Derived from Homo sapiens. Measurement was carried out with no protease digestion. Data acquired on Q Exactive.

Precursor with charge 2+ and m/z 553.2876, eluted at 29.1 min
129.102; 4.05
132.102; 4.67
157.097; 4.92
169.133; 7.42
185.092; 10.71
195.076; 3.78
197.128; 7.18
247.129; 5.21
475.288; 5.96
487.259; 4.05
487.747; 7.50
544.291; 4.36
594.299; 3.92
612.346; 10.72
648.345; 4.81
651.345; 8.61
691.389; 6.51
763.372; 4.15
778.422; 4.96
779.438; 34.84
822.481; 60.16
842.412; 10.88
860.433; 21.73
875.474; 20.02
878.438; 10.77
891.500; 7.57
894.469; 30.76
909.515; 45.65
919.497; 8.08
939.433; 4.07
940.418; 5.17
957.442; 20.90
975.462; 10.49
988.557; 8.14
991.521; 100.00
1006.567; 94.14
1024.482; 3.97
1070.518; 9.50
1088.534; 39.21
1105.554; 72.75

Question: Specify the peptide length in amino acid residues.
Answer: 9 residues in total.

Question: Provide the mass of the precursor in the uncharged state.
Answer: The calculation (m/z − 1.00728) × 2 returns 1104.561 Da.

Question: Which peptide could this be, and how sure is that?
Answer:
#1 NPDKRFTDL [0.99]

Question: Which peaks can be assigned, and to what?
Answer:
991.521: y8
779.438: y6
894.469: y7
957.442: b8-NH3
842.412: b7-NH3
651.345: y5
247.129: y2
132.102: y1
487.259: y8-H2O(2+)
594.299: b5-NH3
195.076: b2-NH3
Likely interfering peptide: VPSPLHAGSKL, 2+, precursor 553.32. Ions: b2 197.128, y5 475.288, y6 612.346, y8 822.481, y9 909.515, y10 1006.567